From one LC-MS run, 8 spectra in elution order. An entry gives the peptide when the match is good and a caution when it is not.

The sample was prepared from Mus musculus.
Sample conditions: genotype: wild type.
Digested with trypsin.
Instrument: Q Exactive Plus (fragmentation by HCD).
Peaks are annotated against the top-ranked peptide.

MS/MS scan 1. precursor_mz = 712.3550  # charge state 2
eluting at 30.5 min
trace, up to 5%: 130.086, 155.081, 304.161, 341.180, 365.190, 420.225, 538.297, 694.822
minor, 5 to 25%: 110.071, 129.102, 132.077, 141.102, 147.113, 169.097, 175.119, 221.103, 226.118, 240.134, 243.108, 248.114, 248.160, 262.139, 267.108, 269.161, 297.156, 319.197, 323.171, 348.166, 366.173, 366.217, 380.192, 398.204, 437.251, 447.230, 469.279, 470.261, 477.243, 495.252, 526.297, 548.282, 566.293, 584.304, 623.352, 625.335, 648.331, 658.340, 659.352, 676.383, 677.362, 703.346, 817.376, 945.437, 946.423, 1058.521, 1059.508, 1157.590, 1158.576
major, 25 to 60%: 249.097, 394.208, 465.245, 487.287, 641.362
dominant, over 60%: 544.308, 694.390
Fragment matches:
mz,ion
175.119,y1
304.161,y2
817.376,y6
945.437,y7
1058.521,y8
1157.590,y9
365.190,b3
248.114,b2-H2O
249.097,b2-NH3
348.166,b3-NH3
703.346,prec-NH3^2
110.071,H immonium
Candidates, best first:
1. QHVLQQQQEER at M+1 | toss-up, 40%
2. QHVLQ[+0.9840]QQQEER | long shot, 20%
3. Q[+0.9840]HVLQQQQEER | long shot, 10%
Observed mass: 1422.695 Da (M+1 peak)

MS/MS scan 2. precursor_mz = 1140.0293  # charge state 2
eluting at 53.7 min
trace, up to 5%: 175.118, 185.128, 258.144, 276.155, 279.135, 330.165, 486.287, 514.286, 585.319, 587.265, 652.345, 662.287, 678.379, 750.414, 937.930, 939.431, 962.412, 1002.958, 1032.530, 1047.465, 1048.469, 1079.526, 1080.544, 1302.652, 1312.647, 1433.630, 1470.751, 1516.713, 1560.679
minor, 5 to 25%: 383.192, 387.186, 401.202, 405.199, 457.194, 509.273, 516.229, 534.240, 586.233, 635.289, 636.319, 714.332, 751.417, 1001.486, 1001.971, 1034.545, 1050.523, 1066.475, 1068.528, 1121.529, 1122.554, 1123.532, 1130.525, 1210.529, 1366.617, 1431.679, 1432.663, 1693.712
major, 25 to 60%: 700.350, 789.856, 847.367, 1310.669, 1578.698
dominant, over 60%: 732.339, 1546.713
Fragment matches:
mz,ion
276.155,y2
405.199,y3
534.240,y4
635.289,y5
732.339,y6
847.367,y7
1210.529,y10
1366.617,y11
1578.698,y13
789.856,y13^2
1693.712,y14
939.431,y16^2
1047.465,y18^2
185.128,b2
401.202,b4
514.286,b5
585.319,b6
700.350,b7
1068.528,b10
1302.652,b12
1431.679,b13
1546.713,b14
1066.475,b19^2
258.144,y2-H2O
387.186,y3-H2O
516.229,y4-H2O
714.332,y6-H2O
1560.679,y13-H2O
383.192,b4-H2O
1050.523,b10-H2O
1130.525,prec-H2O^2
330.165,internal SEL
457.194,internal PTEE
586.233,internal PTEEE
Candidates, best first:
1. LASELADPDRPHEDPTEEEK at M+1 | near certain, 99%
Modifications: none
Organism: Mus musculus
Observed mass: 2278.044 Da (M+1 peak)

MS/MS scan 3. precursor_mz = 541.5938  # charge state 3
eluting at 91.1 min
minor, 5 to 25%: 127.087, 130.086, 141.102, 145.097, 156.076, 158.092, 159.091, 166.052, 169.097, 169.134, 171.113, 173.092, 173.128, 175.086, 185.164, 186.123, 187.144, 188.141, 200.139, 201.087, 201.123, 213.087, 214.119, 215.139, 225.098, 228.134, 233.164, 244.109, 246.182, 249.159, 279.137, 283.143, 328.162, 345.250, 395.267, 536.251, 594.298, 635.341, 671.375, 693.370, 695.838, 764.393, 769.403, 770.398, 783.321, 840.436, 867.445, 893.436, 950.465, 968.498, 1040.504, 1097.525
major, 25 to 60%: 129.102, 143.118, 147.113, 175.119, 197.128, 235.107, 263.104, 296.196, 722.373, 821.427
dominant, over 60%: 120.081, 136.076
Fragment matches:
mz,ion
175.119,y1
764.393,y6
893.436,y7
1040.504,y8
171.113,b2
158.092,y1-NH3
143.118,a2
120.081,F immonium
136.076,Y immonium
Candidates, best first:
1. VAMSH[+57.0215]FEPSEYIR | long shot, 25%
2. [+57.0215]-VAMSHFEPSEYIR | long shot, 10%
Same sequence; the site is what is uncertain.
Observed mass: 1621.760 Da

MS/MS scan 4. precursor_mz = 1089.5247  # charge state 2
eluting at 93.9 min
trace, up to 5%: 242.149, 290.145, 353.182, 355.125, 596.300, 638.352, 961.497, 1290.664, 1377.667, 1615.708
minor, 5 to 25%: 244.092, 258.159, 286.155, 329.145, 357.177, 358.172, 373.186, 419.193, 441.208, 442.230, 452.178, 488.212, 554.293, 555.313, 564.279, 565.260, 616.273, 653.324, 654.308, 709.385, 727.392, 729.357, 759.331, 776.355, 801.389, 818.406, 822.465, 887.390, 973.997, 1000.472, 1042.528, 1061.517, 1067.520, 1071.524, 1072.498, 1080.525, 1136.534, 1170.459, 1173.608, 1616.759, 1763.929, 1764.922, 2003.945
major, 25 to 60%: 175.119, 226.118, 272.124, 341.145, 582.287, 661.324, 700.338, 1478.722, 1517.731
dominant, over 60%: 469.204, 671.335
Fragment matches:
mz,ion
175.119,y1
290.145,y2
661.324,y6
776.355,y7
1136.534,y11
1377.667,y14
1478.722,y15
700.338,b7
801.389,b8
1042.528,b11
1517.731,b16
2003.945,b21
759.331,y7-NH3
1080.525,prec-H2O^2
242.149,internal AAV
272.124,internal GVD
329.145,internal GGVD
419.193,internal GVFD
Candidates, best first:
1. [+57.0215]-RGTGGVDTAAVGGVFDVSNADR | long shot, 35%
Observed mass: 2177.035 Da

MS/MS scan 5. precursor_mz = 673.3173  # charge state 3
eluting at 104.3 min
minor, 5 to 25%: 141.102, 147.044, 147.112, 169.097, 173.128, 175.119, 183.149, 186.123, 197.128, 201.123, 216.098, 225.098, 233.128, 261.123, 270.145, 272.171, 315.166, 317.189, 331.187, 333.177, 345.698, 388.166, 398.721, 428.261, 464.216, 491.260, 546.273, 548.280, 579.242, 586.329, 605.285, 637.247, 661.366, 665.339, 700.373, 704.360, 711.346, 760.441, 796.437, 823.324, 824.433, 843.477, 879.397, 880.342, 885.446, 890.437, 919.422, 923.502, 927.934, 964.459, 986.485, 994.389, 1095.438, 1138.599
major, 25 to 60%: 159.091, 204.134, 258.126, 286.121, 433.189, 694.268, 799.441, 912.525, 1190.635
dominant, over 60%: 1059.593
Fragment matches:
mz,ion
204.134,y1
333.177,y2
464.216,y3
579.242,y4
694.268,y5
880.342,y6
994.389,y7
1095.438,y8
927.934,y15^2
261.123,b2
923.502,b8
186.123,y1-H2O
315.166,y2-H2O
919.422,y15-NH3^2
711.346,b12-H2O^2
233.128,a2
159.091,W immonium
Candidates, best first:
1. YPIEHGIITNWDDMEK[+57.0215] | toss-up, 60%
2. YPIEHGIITNWDDME[+57.0215]K | long shot, 15%
Same sequence; the site is what is uncertain.
Observed mass: 2016.930 Da

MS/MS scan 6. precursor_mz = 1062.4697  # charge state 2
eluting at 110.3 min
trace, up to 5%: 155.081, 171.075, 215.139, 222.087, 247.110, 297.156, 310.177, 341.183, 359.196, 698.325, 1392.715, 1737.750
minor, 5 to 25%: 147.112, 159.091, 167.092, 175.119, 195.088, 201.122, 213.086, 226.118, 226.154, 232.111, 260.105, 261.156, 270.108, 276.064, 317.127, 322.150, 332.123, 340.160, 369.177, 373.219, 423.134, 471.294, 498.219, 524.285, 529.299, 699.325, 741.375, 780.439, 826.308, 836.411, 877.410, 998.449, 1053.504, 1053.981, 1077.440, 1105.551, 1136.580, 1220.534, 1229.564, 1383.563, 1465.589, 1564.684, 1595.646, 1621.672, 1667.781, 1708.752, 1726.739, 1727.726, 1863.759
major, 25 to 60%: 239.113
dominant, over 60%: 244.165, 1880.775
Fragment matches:
mz,ion
147.112,y1
244.165,y2
359.196,y3
529.299,y5
741.375,y7
1708.752,y16
260.105,b2
317.127,b3
826.308,b8
1383.563,b13
1595.646,b15
1880.775,b18
226.154,y2-H2O
341.183,y3-H2O
1136.580,y10-H2O
1863.759,b18-NH3
232.111,a2
201.122,internal SI
213.086,internal PD
270.108,internal PDG
498.219,internal PDGID
159.091,W immonium
Candidates, best first:
1. C[+57.0215]VGVGESDGSIWNPDGIDPK + a sodium ion in place of a proton (+21.982 Da) (site open) | toss-up, 40%
Observed mass: 2122.925 Da

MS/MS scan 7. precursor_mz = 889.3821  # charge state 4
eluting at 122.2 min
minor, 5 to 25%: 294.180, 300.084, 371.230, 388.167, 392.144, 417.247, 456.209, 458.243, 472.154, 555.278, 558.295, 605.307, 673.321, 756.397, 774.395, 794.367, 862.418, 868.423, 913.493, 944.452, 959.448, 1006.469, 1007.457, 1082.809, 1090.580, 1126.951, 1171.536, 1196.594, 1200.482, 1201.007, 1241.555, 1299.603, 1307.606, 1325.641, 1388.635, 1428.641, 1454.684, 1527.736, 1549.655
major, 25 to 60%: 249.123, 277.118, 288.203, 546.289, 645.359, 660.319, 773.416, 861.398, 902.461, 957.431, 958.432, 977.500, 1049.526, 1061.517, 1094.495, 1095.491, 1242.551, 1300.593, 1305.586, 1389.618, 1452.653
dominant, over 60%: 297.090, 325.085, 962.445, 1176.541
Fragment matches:
mz,ion
288.203,y2
417.247,y3
546.289,y4
645.359,y5
773.416,y6
902.461,y7
1049.526,y8
1196.594,y9
1325.641,y10
756.397,y6-NH3
300.084,b3-H2O
Candidates, best first:
1. DSDDDDDVTVTVDRDRFM[+15.9949]DEFFEQVEEIR at M+1 | very likely, 90%
Modifications: oxidation on M18
Organism: Mus musculus
Observed mass: 3553.499 Da (M+1 peak)

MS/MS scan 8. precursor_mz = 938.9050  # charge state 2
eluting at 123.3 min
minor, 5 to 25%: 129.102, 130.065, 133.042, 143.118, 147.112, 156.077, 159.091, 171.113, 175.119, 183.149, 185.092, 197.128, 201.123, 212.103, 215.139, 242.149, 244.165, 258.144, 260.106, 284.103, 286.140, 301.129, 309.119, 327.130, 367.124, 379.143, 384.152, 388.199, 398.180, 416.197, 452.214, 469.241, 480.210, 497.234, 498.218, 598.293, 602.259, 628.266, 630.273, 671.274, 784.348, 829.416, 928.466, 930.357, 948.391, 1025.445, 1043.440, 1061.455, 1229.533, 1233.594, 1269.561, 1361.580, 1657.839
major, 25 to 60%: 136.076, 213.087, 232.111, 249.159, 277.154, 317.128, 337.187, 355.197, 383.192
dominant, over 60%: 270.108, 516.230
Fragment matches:
mz,ion
516.230,y5
630.273,y6
260.106,b2
317.128,b3
416.197,b4
602.259,b6
1061.455,b11
1361.580,b13
286.140,y3-H2O
498.218,y5-H2O
930.357,b10-H2O
1043.440,b11-H2O
1229.533,b12-H2O
133.042,a1
232.111,a2
388.199,a4
258.144,internal GSI
270.108,internal PDG
327.130,internal NPD
383.192,internal PDGI
384.152,internal NPDG
398.180,internal WNP
159.091,W immonium
Candidates, best first:
1. C[+57.0215]VGVGESDGSIWNPDGID | very likely, 90%
Modifications: carbamidomethylation on C1
Precursor mass error: +0.5 ppm
Organism: Mus musculus
Observed mass: 1875.795 Da